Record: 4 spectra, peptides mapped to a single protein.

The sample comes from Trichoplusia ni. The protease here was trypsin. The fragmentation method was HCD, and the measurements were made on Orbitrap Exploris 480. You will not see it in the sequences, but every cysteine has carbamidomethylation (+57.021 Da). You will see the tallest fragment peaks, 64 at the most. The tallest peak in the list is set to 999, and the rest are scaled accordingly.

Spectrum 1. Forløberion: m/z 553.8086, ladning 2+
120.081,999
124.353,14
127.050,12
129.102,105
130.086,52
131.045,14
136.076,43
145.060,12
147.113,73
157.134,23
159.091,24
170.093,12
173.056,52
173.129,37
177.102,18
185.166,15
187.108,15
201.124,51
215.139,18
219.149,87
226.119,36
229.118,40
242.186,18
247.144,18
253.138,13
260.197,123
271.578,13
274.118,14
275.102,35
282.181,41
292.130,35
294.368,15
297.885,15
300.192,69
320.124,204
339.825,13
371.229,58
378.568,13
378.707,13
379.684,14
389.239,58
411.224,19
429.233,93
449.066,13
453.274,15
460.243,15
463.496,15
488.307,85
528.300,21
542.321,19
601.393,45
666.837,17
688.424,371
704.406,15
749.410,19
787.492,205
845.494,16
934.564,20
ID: DGFVSLVELK (0.99)
Explained peaks: [(120.081, "imm F"), (688.424, "y6+"), (787.492, "y7+"), (320.124, "b3+"), (260.197, "y2+"), (129.102, "y1-H2O+"), (429.233, "int(SLVE)"), (219.149, "int(FV-CO)"), (488.307, "y4+"), (147.113, "y1+"), (300.192, "int(VSL)"), (371.229, "y3-H2O+"), (389.239, "y3+"), (130.086, "y1-NH3+"), (173.056, "b2+"), (201.124, "int(SL)"), (601.393, "y5+"), (282.181, "int(VSL-H2O)"), (229.118, "int(VE)"), (173.129, "int(SL-CO)"), (292.130, "a3+"), (934.564, "y8+"), (247.144, "int(FV)"), (242.186, "y2-H2O+"), (187.108, "int(VS)"), (145.060, "a2+")]

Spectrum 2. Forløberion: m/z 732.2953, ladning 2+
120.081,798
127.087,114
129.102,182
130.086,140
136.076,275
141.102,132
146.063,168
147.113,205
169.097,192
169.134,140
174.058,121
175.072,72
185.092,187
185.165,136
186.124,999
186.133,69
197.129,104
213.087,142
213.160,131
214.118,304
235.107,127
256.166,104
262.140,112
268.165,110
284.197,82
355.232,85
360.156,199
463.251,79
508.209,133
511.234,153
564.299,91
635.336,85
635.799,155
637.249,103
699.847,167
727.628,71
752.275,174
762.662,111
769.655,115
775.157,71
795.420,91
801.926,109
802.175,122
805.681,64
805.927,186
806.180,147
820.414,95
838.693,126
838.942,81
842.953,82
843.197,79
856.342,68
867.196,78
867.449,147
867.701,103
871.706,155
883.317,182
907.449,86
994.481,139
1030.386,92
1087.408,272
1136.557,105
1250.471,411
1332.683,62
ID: NVYGFMDEMDDK (0.99)
Explained peaks: [(186.124, "a2+"), (120.081, "imm F"), (1250.471, "y10+"), (214.118, "b2+"), (136.076, "imm Y"), (147.113, "y1+"), (360.156, "b3-NH3+"), (883.317, "y7+"), (129.102, "y1-H2O+"), (752.275, "y6+"), (130.086, "y1-NH3+"), (508.209, "y4+"), (262.140, "y2+"), (637.249, "y5+"), (1030.386, "y8+")]

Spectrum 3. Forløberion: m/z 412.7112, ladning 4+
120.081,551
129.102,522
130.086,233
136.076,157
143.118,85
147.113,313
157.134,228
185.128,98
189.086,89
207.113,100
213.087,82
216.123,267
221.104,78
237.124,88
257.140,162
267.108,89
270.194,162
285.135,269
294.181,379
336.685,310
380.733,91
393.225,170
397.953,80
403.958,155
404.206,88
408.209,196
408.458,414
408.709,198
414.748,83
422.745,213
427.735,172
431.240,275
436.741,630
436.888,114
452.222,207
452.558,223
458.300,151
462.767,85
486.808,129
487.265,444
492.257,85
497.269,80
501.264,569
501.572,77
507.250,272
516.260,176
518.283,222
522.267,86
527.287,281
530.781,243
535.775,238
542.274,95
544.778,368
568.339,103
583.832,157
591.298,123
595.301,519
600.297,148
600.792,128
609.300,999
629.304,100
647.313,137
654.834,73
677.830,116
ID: RLMDRLSESEHFK (0.99)
Explained peaks: [(609.300, "b10++"), (436.741, "b7++"), (501.264, "b8++"), (120.081, "imm F"), (129.102, "y1-H2O+"), (408.458, "prec-NH3++++"), (294.181, "y2+"), (544.778, "b9++"), (147.113, "y1+"), (336.685, "b5++"), (431.240, "y3+"), (285.135, "int(HF)"), (216.123, "y3++"), (535.775, "b9-H2O++"), (130.086, "y1-NH3+"), (452.558, "b11+++ iso1"), (452.222, "b11+++"), (408.709, "prec-NH3++++ iso1"), (408.209, "prec-H2O++++"), (516.260, "b4+"), (427.735, "b7-H2O++"), (393.225, "b6++"), (270.194, "b2+"), (257.140, "int(HF-CO)"), (600.297, "b10-H2O++"), (647.313, "y5+"), (600.792, "b10-NH3++"), (677.830, "b11++"), (629.304, "y5-H2O+"), (542.274, "y4-H2O+"), (267.108, "int(EH)"), (492.257, "b8-H2O++")]

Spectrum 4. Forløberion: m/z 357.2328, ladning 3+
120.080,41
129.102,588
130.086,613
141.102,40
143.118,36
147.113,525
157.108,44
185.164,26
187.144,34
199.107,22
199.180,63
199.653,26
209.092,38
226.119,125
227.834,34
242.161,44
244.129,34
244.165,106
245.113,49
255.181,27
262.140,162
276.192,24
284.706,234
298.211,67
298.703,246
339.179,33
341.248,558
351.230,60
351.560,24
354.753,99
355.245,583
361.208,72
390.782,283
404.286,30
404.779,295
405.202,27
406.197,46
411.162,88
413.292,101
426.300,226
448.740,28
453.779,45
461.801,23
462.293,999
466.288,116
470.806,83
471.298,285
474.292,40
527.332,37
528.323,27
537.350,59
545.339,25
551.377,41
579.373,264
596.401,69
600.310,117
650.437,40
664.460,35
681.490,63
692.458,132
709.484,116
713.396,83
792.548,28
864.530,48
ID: RRLGIIVDK (0.99)
Explained peaks: [(462.293, "b8++"), (130.086, "y1-NH3+"), (129.102, "y1-H2O+"), (355.245, "b6++"), (147.113, "y1+"), (404.779, "b7++"), (579.373, "b5-NH3+"), (298.703, "b5++"), (262.140, "y2+"), (692.458, "b6-NH3+"), (466.288, "b4-NH3+"), (709.484, "b6+"), (361.208, "y3+"), (596.401, "b5+"), (681.490, "a6+"), (351.230, "prec-H2O+++"), (245.113, "y2-NH3+"), (453.779, "b8-NH3++"), (242.161, "b4++"), (157.108, "b2++"), (474.292, "y4+"), (244.129, "y2-H2O+"), (351.560, "prec-NH3+++")]

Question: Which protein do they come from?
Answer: Reticulocalbin-3 (LOC113508566, A0A7E5X2Q6).

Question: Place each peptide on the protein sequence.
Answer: RLMDRLSESEHFK (26-38), RRLGIIVDK (70-78), DGFVSLVELK (84-93), NVYGFMDEMDDK (131-142).

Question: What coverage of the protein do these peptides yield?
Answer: 14%, that is 44 of 322 residues.